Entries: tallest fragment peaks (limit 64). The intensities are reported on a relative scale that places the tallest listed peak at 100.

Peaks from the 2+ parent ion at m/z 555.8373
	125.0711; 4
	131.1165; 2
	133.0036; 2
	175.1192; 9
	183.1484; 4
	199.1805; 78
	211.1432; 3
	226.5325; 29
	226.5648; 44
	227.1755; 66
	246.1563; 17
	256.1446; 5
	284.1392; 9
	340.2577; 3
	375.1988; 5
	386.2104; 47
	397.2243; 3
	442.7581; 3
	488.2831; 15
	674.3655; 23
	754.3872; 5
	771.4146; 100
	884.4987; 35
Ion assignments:
175.1192,y1+
246.1563,y2+
375.1988,y3+
488.2831,y4+
674.3655,y5+
771.4146,y6+
386.2104,y6++
884.4987,y7+
442.7581,y7++
227.1755,b2+
340.2577,b3+
754.3872,y6-NH3+
199.1805,a2+
183.1484,internal LP-CO
211.1432,internal LP
256.1446,internal PW-CO
284.1392,internal PW
397.2243,internal LPW
Proposed peptide: LILPWLEAR [almost certain, 99%]
Theoretical neutral mass: 1109.6597 Da
Share of listed intensity explained: 84%
Precursor neutral mass: 1109.660 Da

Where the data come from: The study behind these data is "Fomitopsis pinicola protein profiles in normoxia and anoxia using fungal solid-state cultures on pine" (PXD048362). Species sampled: Fomitopsis pinicola. The digesting enzyme was trypsin. The mass spectrometer was Orbitrap Exploris 480.